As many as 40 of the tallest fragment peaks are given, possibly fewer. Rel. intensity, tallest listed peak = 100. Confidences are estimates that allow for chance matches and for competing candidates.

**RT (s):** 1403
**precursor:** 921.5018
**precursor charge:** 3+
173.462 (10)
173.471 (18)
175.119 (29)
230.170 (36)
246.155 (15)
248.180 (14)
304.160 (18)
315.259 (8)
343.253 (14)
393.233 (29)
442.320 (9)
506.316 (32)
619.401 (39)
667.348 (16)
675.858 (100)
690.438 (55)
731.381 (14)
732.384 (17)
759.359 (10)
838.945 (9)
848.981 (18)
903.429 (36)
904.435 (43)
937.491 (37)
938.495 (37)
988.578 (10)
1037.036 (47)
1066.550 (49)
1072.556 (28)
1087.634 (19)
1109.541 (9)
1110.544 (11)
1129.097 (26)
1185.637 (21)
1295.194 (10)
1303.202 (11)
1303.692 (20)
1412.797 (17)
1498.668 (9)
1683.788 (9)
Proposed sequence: [TMT6plex]-YIIAPGSGVPIDQRPPIPTQEER (99%)
Modified residues: a TMT 6/10/11-plex tag on the N-terminus; Chemical formula: C121[13C]4H201N32[15N]O37; Calculated mass: 2761.4966 Da; Residues the ladder does not order: P5-V9, P10-D12, Q13-R14, P15-I17, P18-E21
Fragment ions: 675.858 = y_11++, 690.438 = b_4, 1066.550 = y_9, 1037.036 = y_19++, 619.401 = b_3, 230.170 = whole tag, 506.316 = b_2, 175.119 = y_1, 393.233 = b_1, 1072.556 = y_20++, 1129.097 = y_21++, 1185.637 = y_22++, 1087.634 = b_9, 848.981 = b_14++, 304.160 = y_2, 1412.797 = b_12, 667.348 = y_11-NH3++, 759.359 = y_6

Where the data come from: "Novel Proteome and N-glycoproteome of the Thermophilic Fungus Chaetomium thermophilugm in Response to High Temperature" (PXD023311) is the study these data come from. Organism of origin: Thermochaetoides thermophila. Conditions of this sample: strain: CGMCC 3.17990; material: mycelium; medium: CCM medium; time: 3 days growth; temperature: 30, 50 and 55 °C mixed in one TMT set; fraction: 7. Enzymatic digestion was performed using trypsin. Precursors were fragmented using HCD; instrument: Q Exactive Plus.